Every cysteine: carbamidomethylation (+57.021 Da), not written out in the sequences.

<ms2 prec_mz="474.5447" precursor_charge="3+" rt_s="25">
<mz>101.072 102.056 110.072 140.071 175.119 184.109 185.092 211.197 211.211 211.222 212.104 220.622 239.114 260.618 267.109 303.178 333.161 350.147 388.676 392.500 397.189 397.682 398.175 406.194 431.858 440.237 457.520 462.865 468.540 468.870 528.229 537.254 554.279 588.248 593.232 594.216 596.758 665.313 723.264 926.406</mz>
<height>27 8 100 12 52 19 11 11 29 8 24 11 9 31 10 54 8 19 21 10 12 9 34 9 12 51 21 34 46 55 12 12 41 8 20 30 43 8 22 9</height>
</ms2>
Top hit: QTHEDEQNHQR, secure, 99%
Precursor mass error: +3.0 ppm
Share of listed intensity explained: 78%
Cleavages seen: 9 of 10
Species: Homo sapiens
Precursor neutral mass: 1420.612 Da
Order not shown by the fragments: E6-Q7
Peak identities:
- H immonium, 110.07
- prec-NH3^3+, 468.87
- y2, 303.18
- y1, 175.12
- y3, 440.24
- prec-H2O^3+, 468.54
- y9^2+, 596.76
- y4, 554.28
- y9^3+, 398.18
- b5-NH3, 594.22
- a1, 101.07
- b2-H2O, 212.10
- b6-NH3, 723.26
- b5-H2O, 593.23
- b3-NH3, 350.15
- y10^3+, 431.86
- y8^2+, 528.23
- y4-NH3, 537.25
- y6-H2O^2+, 397.19
- y3^2+, 220.62
- internal HE, 267.11
- y6-NH3^2+, 397.68
- internal TH, 239.11
- y6^2+, 406.19
- y7, 926.41
- y5-NH3, 665.31
- y5-NH3^2+, 333.16
- E immonium, 102.06
- y9-NH3^2+, 588.25

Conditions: organism=Homo sapiens. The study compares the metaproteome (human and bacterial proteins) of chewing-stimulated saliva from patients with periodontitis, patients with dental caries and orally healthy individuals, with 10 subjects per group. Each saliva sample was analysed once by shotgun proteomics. Digestion of the proteins employed trypsin. Method used for fragmentation: HCD.